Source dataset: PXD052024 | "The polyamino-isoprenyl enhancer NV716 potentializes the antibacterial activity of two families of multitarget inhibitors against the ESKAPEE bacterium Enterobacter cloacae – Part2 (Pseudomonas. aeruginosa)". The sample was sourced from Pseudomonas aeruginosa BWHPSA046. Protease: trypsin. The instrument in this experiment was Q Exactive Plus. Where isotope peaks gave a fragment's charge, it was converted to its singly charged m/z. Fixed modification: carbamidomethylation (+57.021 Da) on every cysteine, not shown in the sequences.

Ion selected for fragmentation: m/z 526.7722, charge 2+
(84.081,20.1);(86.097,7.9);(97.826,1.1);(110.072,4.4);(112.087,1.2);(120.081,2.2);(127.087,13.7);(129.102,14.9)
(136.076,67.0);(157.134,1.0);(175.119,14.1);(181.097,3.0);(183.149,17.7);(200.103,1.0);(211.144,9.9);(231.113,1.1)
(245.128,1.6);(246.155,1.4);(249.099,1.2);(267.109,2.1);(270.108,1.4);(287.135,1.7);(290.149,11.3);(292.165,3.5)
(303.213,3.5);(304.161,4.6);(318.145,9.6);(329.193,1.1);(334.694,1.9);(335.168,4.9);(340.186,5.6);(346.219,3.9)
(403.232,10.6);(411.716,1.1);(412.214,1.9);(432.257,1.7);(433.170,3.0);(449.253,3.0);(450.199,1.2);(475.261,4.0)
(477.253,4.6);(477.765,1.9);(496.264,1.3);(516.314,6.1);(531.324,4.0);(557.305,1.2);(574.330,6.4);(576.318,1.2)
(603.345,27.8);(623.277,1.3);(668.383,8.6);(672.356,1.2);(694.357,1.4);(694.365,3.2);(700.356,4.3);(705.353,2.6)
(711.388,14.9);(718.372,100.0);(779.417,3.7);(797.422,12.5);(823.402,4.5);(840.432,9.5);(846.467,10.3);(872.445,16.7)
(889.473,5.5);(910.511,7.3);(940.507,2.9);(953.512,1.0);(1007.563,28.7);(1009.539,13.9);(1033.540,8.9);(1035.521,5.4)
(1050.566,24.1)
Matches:
1. YK[Carbamyl]DSLVER: 0.90
Modified residues: carbamylation on K2
Molecular formula: C45H73N13O16
Bonds covered: 7 of 7
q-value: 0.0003
Neutral mass: 1051.530 Da
Residues whose order the peaks leave open: none
What each peak is: 175.12 y1 | 304.16 y2 | 403.23 y3 | 516.31 y4 | 603.35 y5 | 718.37 y6 | 889.47 y7 | 335.17 b2 | 450.20 b3 | 287.14 y2-NH3 | 700.36 y6-H2O | 872.45 y7-NH3 | 318.15 b2-NH3 | 433.17 b3-NH3 | 86.10 imm. L/I | 112.09 imm. R-NH3 | 136.08 imm. Y